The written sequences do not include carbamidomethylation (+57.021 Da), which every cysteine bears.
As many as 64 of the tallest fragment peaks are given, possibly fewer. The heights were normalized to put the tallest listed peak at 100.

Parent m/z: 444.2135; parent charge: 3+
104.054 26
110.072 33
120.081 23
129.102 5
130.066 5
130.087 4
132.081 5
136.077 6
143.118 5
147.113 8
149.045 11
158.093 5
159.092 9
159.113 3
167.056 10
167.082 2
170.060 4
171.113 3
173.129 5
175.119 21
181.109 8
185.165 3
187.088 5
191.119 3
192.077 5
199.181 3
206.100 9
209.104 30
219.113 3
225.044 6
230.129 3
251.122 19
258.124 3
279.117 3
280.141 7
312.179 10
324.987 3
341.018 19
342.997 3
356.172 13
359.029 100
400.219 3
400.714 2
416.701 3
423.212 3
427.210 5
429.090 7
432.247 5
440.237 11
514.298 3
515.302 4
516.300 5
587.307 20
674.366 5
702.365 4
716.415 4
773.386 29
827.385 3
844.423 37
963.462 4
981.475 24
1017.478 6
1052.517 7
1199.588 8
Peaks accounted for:
104.054 Imm-M
110.072 Imm-H
120.081 Imm-F
158.093 y1-NH3
159.092 Imm-W
175.119 y1
181.109 AH-CO internal
191.119 FA-CO internal
209.104 AH internal
219.113 FA internal
230.129 AW-CO internal
251.122 a2
258.124 AW internal
279.117 b2
280.141 AHA internal
312.179 y2
356.172 FAH internal
423.212 y3-NH3
427.210 FAHA internal
440.237 y3
587.307 y4
773.386 y5
844.423 y6
981.475 y7
1052.517 y8
1199.588 y9
ID: MFAHAWFQHR
Estimated probability: 99%
Modifications: none; Chemical formula: C63H83N19O12S; Monoisotopic mass: 1329.6189 Da; Precursor error: -0.2 ppm; Bond coverage: 9 of 9; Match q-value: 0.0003; Neutral mass: 1329.619 Da; Stretches of unproven order: none

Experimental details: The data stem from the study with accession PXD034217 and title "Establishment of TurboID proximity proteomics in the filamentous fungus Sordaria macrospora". organism=Sordaria macrospora. Conditions of this sample: material: mycelium; medium: Sordaria Westergaard's medium with 50 nM biotin and 40 mg/L arginine; time: 4 days growth; treatment: biotin boost 10 µM, 30 min; extract: biotin affinity purification (Strep-Tactin). Enzymatic digestion was performed using trypsin. MS instrument: Q Exactive HF. Charge deconvolution was applied to those fragments whose charge was readable.